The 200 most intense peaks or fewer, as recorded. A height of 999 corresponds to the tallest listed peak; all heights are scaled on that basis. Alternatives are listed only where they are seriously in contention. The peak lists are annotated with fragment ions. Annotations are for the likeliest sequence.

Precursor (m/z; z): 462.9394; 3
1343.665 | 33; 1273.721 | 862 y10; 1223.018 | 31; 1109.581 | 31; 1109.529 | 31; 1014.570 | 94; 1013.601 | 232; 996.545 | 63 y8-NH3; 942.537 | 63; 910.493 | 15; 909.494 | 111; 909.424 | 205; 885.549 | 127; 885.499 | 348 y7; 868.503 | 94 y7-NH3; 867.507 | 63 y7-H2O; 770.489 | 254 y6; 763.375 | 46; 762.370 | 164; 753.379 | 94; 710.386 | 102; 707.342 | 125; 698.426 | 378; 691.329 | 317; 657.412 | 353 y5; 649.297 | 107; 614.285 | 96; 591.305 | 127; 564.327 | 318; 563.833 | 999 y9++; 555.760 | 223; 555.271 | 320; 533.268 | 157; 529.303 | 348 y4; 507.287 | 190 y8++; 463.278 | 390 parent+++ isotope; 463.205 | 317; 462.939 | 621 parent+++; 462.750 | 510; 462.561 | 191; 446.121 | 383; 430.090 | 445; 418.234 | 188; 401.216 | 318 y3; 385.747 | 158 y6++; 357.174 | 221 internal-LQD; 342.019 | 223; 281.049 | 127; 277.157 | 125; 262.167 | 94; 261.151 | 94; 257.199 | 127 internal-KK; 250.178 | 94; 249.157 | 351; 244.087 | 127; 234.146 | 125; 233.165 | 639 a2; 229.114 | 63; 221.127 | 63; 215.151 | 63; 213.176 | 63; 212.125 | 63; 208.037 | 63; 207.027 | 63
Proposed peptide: IFLQDIKKPER [very strong]
PTMs: none
Elemental formula: C64H107N17O17
Precursor error: -4.8 ppm
Backbone bonds with an ion: 8 of 10
Order not fixed by the main ion series: P9-R11

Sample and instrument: Derived from Oncorhynchus mykiss. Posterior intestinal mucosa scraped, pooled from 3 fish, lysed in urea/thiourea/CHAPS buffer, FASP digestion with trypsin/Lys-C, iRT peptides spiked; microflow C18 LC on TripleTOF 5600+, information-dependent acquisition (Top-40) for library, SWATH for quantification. Sample conditions: material: posterior intestinal mucosa; treatment: Yersinia ruckeri biotype 1 (CSF007-82) bath exposure; time: 3 days post exposure; extract: FASP tryptic digest. The digesting enzyme was trypsin. Run on TripleTOF 5600.